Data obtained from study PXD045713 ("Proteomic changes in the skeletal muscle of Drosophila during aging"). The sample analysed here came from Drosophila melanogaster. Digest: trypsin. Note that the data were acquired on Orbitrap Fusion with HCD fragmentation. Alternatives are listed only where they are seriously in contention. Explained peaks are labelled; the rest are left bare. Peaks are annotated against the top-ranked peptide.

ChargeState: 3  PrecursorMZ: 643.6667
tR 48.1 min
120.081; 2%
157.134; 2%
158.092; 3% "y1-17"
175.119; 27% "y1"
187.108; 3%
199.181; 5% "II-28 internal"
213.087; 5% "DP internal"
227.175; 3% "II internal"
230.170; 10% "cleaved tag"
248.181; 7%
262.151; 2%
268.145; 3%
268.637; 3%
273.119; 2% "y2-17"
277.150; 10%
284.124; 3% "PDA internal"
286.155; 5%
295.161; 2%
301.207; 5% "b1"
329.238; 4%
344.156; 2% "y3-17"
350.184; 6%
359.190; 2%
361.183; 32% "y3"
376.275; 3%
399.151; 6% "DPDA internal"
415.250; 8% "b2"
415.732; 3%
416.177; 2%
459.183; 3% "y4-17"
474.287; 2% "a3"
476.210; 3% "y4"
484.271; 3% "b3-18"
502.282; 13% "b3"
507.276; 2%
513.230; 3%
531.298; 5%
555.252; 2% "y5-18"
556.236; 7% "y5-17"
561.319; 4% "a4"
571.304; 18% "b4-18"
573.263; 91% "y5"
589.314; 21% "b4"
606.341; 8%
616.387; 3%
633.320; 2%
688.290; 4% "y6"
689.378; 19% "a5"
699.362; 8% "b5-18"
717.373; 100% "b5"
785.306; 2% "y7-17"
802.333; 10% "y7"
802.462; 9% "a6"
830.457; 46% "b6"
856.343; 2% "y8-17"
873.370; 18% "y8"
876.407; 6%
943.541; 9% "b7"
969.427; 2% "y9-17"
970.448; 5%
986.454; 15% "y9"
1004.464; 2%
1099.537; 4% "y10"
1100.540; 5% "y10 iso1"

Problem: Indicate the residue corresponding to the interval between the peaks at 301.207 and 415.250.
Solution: Gap of 114.043 observed, consistent with residue mass 114.043 for asparagine (N).

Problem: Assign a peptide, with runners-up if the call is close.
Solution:
1. (+229.16)-ANSSQIILANDPDADR (high)